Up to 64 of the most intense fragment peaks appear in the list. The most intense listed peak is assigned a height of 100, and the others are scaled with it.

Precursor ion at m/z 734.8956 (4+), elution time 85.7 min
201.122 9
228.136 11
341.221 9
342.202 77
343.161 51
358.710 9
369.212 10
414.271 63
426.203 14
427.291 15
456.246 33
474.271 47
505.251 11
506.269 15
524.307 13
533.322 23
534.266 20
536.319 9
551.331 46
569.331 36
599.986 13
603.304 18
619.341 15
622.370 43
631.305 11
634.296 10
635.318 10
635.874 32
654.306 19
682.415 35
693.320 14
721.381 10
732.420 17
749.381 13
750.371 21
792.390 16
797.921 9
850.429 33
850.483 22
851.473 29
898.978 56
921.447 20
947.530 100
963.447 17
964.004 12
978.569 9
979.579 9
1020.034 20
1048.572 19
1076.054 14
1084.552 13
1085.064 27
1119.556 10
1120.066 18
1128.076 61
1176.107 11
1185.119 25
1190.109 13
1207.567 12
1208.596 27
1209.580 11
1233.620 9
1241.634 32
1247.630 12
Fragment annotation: no assignments
Putative IDs: not identified
Measured neutral mass: 2935.553 Da

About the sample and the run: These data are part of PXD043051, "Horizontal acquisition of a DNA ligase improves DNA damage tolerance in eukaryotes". Species sampled: Adineta vaga. Experimental condition: material: whole animal soluble protein extract. The enzyme used for digestion was trypsin. These spectra were measured on timsTOF Pro.